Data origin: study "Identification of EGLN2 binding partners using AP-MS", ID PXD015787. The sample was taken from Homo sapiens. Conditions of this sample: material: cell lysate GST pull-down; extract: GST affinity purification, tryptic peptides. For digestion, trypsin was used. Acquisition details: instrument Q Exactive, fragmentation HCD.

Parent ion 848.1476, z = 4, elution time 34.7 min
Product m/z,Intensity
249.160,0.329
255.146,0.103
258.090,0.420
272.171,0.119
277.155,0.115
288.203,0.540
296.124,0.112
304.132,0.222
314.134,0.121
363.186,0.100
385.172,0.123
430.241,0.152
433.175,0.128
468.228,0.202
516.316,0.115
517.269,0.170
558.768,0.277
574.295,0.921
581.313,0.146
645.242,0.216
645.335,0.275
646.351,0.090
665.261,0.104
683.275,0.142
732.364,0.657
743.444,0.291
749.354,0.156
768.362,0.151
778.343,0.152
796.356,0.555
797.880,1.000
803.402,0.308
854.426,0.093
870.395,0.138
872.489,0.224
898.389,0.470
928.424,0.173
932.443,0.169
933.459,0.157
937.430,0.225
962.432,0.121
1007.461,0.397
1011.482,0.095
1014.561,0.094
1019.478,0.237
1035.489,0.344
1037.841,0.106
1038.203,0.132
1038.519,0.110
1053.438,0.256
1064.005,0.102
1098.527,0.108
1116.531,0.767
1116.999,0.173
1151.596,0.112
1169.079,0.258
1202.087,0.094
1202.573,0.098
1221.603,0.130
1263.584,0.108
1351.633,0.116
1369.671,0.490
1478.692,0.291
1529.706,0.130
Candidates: {"M(+15.99)GVESYLPC(+57.02)PLLPSYHC(+57.02)PGVPSEASAGSGTPR": "99%"}
Theoretical neutral mass: 3388.5526 Da
Intensity explained: 61%
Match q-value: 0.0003
Taxon: Homo sapiens
Order not shown by the fragments: M1-V3, S5-Y6, P8-C9, P10-L11, P13-H16, P18-V20, G29-T30, P31-R32
Fragment matches: 249.160 int YL-CO | 255.146 y2-NH3 | 258.090 int PC(+57.02) | 272.171 y2 | 277.155 int YL | 296.124 int PSE-H2O | 304.132 b3 | 314.134 int PSE | 385.172 int PSEA | 430.241 y4 | 433.175 b4 | 468.228 int LPC(+57.02)P | 517.269 y5 | 558.768 y12^2 | 574.295 y6 | 581.313 int PC(+57.02)PLL | 645.242 int PSYHC(+57.02) | 645.335 y7 | 665.261 b6-H2O | 683.275 b6 | 732.364 y8 | 768.362 a7 | 778.343 b7-H2O | 796.356 b7 | 803.402 y9 | 932.443 y10 | 1007.461 y20^2 | 1019.478 y11 | 1053.438 b9 | 1064.005 y21^2 | 1098.527 y12-H2O | 1116.531 y12 | 1169.079 y23^2 | 1263.584 b11 | 1369.671 y15 | 1529.706 y16